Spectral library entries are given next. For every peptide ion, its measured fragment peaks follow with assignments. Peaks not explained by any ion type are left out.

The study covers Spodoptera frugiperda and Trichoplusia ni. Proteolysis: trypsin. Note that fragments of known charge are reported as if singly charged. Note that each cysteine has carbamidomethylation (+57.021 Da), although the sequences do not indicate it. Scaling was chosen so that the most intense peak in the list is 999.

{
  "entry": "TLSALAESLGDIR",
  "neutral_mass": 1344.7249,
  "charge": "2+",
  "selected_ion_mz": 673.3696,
  "mz": [159.077,173.129,175.119,185.129,187.144,201.123,215.139,254.150,258.146,272.160,284.161,288.204,302.171,343.200,355.198,373.211,403.230,458.300,460.252,468.283,486.294,539.316,573.339,660.369,771.401,789.412,842.434,860.449,973.533,1044.570,1113.592,1131.602],
  "height": [31,26,86,23,551,27,241,34,18,73,129,468,90,22,219,70,18,30,91,53,21,25,83,289,40,458,29,941,466,259,44,999],
  "assignment": ["int SA","int LS-CO","y1","int AL","a2","int LS","b2","int LSA-H2O","int SLG","int LSA","b3-H2O","y2","b3","int SALA","b4-H2O","b4","y3","a5","y4","b5-H2O","b5","b6-H2O","y5","y6","y7-H2O","y7","y8-H2O","y8","y9","y10","y11-H2O","y11"]
}
Match confidence: 99%

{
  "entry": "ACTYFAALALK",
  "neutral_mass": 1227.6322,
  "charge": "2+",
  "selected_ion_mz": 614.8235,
  "mz": [120.080,129.102,130.086,136.075,147.112,204.081,232.075,331.235,444.317,490.282,515.364,586.397,733.461,896.519,997.572],
  "height": [151,83,59,100,139,131,356,183,134,121,88,370,709,181,999],
  "assignment": ["imm. F","y1-H2O","y1-NH3","imm. Y","y1","a2","b2","y3","y4","y9-H2O++","y5","y6","y7","y8","y9"]
}
Match confidence: 99%

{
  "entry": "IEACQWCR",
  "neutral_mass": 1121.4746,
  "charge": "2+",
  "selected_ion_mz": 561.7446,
  "mz": [133.043,175.119,204.081,215.139,232.075,243.134,289.096,314.171,318.123,335.150,360.133,504.206,521.230,631.277,632.263,649.288,792.293,809.319,863.327,880.356,991.388,1009.399,1122.485],
  "height": [21,47,11,269,24,222,20,37,14,67,24,22,145,11,45,185,43,308,31,999,91,456,57],
  "assignment": ["imm. C(cam)","y1","int AC-CO","a2","int AC","b2","int CQ","b3","y2-NH3","y2","int ACQ","y3-NH3","y3","y4-H2O","y4-NH3","y4","y5-NH3","y5","y6-NH3","y6","y7-H2O","y7","precursor"]
}
Match confidence: 99%

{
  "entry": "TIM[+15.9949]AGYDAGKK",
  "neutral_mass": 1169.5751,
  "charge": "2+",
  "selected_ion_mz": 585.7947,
  "mz": [129.102,136.076,147.113,187.144,215.139,219.080,362.175,403.265,553.797,738.381,809.414,892.456,956.454],
  "height": [32,362,59,757,163,47,52,124,92,246,449,403,999],
  "assignment": ["y1-H2O","imm. Y","y1","a2","b2","int M[+15.9949]A","b3","y4","precursor-CH4SO++","y7","y8","y9-CH4SO","y9"]
}
Match confidence: 99%

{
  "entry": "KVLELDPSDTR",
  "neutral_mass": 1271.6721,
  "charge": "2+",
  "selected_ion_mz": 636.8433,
  "mz": [175.119,200.176,210.160,211.144,215.140,228.172,243.134,259.140,276.167,313.260,323.244,341.255,342.205,358.162,453.272,470.297,558.253,575.279,583.384,681.388,690.308,698.410,803.388,932.435,997.521,1045.517,1144.586,1272.680],
  "height": [24,23,44,40,19,78,60,13,587,23,45,23,16,14,15,49,40,999,20,12,153,141,262,221,162,870,300,683],
  "assignment": ["y1","a2","b2-H2O","b2-NH3","int LE-CO","b2","int LE","y2-NH3","y2","a3","b3-H2O","b3","int VLE","int ELD","b4-NH3","b4","y5-NH3","y5","b5","b6-NH3","y6","b6","y7","y8","b9","y9","y10","precursor"]
}
Match confidence: 99%